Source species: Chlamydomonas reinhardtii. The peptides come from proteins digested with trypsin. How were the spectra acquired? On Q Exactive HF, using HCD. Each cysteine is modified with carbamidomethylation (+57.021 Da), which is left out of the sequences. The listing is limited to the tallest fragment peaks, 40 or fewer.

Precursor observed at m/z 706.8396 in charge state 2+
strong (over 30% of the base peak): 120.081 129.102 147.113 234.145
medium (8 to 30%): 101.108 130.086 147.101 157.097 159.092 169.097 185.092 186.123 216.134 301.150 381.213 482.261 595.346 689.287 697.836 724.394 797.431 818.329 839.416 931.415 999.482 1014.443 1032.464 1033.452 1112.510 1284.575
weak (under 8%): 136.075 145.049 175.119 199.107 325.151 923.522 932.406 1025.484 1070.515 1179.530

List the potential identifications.
- KGDSWDELTFSK [confident]

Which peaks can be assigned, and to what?
101.108 = a1, 120.081 = immonium F, 129.102 = y1-18, 130.086 = y1-17, 147.113 = y1, 159.092 = immonium W, 169.097 = b2-17, 186.123 = b2, 216.134 = y2-18, 234.145 = y2, 301.150 = b3, 381.213 = y3, 482.261 = y4, 595.346 = y5, 689.287 = b6, 697.836 = precursor-18(2+), 724.394 = y6, 818.329 = b7, 839.416 = y7, 931.415 = b8, 1014.443 = b9-18, 1025.484 = y8, 1032.464 = b9, 1179.530 = b10, 1284.575 = y11

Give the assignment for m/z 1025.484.
The ion observed at m/z 1025.484 is y8. It represents the last 8 residues (WDELTFSK), charge 1+.

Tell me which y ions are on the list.
y1, y2, y3, y4, y5, y6, y7, y8 and y11.

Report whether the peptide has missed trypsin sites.
Missed sites: 1, after K1.

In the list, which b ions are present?
b2, b3, b6, b7, b8, b9 and b10.